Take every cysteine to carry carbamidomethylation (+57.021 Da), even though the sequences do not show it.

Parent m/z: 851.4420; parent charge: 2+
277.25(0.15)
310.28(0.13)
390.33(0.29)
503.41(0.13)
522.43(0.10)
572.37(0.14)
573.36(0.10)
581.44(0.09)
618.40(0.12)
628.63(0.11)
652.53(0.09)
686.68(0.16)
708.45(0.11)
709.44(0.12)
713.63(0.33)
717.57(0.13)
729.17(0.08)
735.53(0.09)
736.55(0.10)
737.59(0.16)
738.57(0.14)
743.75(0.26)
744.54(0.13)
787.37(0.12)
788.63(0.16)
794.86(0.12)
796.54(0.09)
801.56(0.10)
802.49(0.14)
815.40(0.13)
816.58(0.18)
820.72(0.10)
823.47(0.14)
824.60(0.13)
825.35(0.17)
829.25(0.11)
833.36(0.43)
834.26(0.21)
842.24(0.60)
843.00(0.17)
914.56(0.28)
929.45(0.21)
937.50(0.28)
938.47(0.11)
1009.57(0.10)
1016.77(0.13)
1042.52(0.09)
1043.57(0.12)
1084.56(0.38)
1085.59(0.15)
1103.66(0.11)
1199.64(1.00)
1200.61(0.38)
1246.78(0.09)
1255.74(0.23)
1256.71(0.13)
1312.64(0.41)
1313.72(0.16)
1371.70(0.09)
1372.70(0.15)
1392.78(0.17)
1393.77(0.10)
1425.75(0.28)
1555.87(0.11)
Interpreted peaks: y2 (310.28), y4 (522.43), y6 (708.45), y7 (823.47), y8 (937.50), y9 (1084.56), y10 (1199.64), y11 (1312.64), y12 (1425.75), y12++ (713.63), y13++ (794.86), b2 (277.25), b3 (390.33), b4 (503.41), b5 (618.40), b12 (1392.78), b13 (1555.87), p-H2O++ (842.24), y8 M+1 (938.47), y9 M+1 (1085.59), y10 M+1 (1200.61), y11 M+1 (1313.72), b12 M+1 (1393.77)
First choice: IYLIDFNDGELVYK
Probability: 99%
PTMs: none
Monoisotopic mass: 1700.8661 Da
Precursor error: +1.9 ppm
Backbone bonds with an ion: 11 of 13
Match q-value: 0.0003
Protein's organism: Magallana gigas
Precursor neutral mass: 1700.869 Da
Residues whose order the peaks leave open: G9-E10, L11-V12

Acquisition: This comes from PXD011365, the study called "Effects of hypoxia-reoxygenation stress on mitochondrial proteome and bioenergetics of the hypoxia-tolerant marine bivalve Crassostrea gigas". Derived from Magallana gigas. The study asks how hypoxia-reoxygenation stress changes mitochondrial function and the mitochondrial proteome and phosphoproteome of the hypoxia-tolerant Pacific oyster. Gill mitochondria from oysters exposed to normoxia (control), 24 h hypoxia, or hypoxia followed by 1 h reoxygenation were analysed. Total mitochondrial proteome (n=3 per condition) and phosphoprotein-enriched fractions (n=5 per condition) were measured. Sample conditions: material: gill mitochondria; extract: phosphoprotein-enriched mitochondrial proteins. Digestion of the proteins employed trypsin. Fragmentation method: CID. Low-resolution MS/MS; allow 0.5 m/z on fragment masses.